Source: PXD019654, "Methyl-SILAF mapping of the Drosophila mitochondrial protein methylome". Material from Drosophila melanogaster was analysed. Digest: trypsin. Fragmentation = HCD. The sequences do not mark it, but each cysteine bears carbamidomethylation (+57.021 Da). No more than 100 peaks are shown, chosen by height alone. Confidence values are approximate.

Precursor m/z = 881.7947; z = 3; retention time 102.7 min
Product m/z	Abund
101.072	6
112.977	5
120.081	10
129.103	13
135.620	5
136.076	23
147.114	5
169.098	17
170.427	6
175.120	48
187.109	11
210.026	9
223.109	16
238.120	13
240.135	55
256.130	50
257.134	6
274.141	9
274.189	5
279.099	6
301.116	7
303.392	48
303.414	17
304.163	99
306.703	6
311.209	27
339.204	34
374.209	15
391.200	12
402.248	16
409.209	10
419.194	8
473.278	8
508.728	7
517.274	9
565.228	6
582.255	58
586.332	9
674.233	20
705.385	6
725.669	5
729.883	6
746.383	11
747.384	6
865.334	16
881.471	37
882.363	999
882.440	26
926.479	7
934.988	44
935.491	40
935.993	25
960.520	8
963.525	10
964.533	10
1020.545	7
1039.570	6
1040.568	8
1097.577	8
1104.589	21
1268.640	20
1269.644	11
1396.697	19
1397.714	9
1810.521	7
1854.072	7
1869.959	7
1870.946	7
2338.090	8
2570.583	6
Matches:
1) VSSYPAAVPIYVQGGGHTISAADVQR - very likely
PTMs: none
Monoisotopic mass: 2642.3453 Da
Share of listed intensity explained: 25%
Bond coverage: 11 of 25
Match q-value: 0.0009
Measured neutral mass: 2642.362 Da
Residues the ladder does not order: V1-S2, Y4-V8, P9-V12, T18-I19, S20-A22, V24-Q25
Explained peaks: imm Q at 101.072; imm Y at 136.076; b2-18 at 169.098; y1 at 175.120; b2 at 187.109; internal-PAA at 240.135; b3-18 at 256.130; b3-18 isotope at 257.134; b3 at 274.141; internal-PAAV at 339.204; internal-PIY at 374.209; internal-YVQ at 391.200; y3 at 402.248; b4-18 at 419.194; internal-VPIY at 473.278; y4 at 517.274; y7 at 746.383; y7 isotope at 747.384; y18-17^2 at 926.479; y18^2 at 934.988; y18^2 isotope at 935.491; y18^2 2nd isotope at 935.993; y9 at 960.520; y10 at 1097.577; y13 at 1268.640; y13 isotope at 1269.644; y14 at 1396.697